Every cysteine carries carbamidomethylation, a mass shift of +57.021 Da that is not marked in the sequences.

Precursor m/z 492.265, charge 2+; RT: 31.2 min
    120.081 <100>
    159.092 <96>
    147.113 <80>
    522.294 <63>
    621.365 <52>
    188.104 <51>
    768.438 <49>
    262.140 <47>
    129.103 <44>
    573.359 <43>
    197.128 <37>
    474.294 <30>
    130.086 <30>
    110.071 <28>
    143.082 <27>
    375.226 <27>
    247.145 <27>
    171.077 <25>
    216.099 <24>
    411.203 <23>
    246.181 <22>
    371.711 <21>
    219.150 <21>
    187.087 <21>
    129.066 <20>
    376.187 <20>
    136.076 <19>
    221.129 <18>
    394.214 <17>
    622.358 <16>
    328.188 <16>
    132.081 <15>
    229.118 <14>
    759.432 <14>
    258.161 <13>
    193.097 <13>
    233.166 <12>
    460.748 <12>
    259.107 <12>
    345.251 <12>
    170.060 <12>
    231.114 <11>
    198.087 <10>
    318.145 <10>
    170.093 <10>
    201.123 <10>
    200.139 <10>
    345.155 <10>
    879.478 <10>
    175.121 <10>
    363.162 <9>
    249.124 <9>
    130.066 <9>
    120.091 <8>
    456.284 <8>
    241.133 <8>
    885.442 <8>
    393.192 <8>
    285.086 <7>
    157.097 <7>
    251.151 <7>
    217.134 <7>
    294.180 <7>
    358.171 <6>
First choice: NTFVFLDK
Conf.: 99%
Formula: C47H70N10O13
Theoretical neutral mass: 982.5124 Da
Matched intensity: 44%
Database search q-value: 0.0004
Observed mass: 982.515 Da
Residues whose order the peaks leave open: N1-T2
Identified fragments:
    120.081 <100> [immonium F]
    159.092 <96> [?]
    147.113 <80> [y1]
    522.294 <63> [y4]
    621.365 <52> [y5]
    188.104 <51> [a2]
    768.438 <49> [y6]
    262.140 <47> [y2]
    129.103 <44> [y1-H2O]
    573.359 <43> [?]
    197.128 <37> [?]
    474.294 <30> [?]
    130.086 <30> [y1-NH3]
    110.071 <28> [?]
    143.082 <27> [?]
    375.226 <27> [y3]
    247.145 <27> [?]
    171.077 <25> [?]
    216.099 <24> [b2]
    411.203 <23> [?]
    246.181 <22> [?]
    371.711 <21> [?]
    219.150 <21> [?]
    187.087 <21> [?]
    129.066 <20> [?]
    376.187 <20> [int(FLD)]
    136.076 <19> [?]
    221.129 <18> [?]
    394.214 <17> [int(FVF)]
    622.358 <16> [?]
    328.188 <16> [?]
    132.081 <15> [?]
    229.118 <14> [?]
    759.432 <14> [?]
    258.161 <13> [?]
    193.097 <13> [?]
    233.166 <12> [?]
    460.748 <12> [?]
    259.107 <12> [?]
    345.251 <12> [?]
    170.060 <12> [?]
    231.114 <11> [?]
    198.087 <10> [b2-H2O]
    318.145 <10> [?]
    170.093 <10> [?]
    201.123 <10> [?]
    200.139 <10> [?]
    345.155 <10> [b3-H2O]
    879.478 <10> [?]
    175.121 <10> [?]
    363.162 <9> [b3]
    249.124 <9> [?]
    130.066 <9> [?]
    120.091 <8> [?]
    456.284 <8> [?]
    241.133 <8> [?]
    885.442 <8> [?]
    393.192 <8> [?]
    285.086 <7> [?]
    157.097 <7> [?]
    251.151 <7> [?]
    217.134 <7> [?]
    294.180 <7> [?]
    358.171 <6> [?]

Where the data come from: Experimental condition: organism: Plasmodium falciparum; strain: NF54; extract: streptavidin pull-down of biotinylated proteins; method: nanoLC-MS/MS Orbitrap Exploris 480 DDA positive mode. The peptides come from proteins digested with trypsin. Precursors were fragmented using HCD.